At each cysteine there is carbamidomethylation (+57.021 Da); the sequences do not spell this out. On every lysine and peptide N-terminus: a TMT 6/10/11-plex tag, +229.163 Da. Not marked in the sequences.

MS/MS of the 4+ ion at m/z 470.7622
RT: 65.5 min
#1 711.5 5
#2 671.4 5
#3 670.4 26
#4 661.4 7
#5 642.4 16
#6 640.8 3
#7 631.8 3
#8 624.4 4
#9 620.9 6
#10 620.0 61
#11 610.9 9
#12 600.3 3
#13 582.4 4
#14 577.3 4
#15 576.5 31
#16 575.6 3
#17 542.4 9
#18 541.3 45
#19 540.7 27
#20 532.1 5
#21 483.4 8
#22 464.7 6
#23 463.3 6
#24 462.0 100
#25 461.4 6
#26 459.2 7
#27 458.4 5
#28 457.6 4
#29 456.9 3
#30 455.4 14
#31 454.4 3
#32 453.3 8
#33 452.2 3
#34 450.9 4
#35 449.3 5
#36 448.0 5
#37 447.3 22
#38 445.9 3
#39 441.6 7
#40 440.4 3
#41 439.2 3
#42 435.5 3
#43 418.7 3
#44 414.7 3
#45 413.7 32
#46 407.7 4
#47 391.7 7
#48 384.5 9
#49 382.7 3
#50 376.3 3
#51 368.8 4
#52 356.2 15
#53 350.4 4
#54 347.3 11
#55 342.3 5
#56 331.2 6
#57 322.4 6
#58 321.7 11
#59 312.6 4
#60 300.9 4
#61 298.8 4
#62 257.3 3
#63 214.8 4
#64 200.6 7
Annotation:
376.3,y1
600.3,y3
483.4,y6²⁺
540.7,y7²⁺
576.5,y8²⁺
384.5,y8³⁺
620.0,y9²⁺
413.7,y9³⁺
670.4,y10²⁺
447.3,y10³⁺
331.2,b1
541.3,b3
642.4,b4
321.7,b4²⁺
610.9,y9-H2O²⁺
542.4,b3+i
Putative peptide: TPLTSADEHVHSK (99%)
PTMs: only the fixed ones; Chemical formula: C76[13C]8H136N20[15N]2O26; Monoisotopic mass: 1879.0205 Da; Bond coverage: 8 of 12; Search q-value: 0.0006; Protein's organism: Homo sapiens; Precursor neutral mass: 1879.020 Da; Order not fixed by the main ion series: P2-L3, E8-V10, H11-S12

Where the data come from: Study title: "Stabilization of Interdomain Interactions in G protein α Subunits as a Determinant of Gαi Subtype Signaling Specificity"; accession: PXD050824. Taxon: Homo sapiens. On-bead tryptic digestion of proximity-labeled proteins, TMT 11-plex labeling, high-pH reversed-phase fractionation into eight fractions; nanoLC C18 50 cm, Orbitrap Fusion with multinotch SPS-MS3 quantitation. Enzymatic digestion was performed using trypsin. Spectra were acquired by CID fragmentation; the instrument was Orbitrap Fusion. Fragment m/z values are accurate only to about 0.5.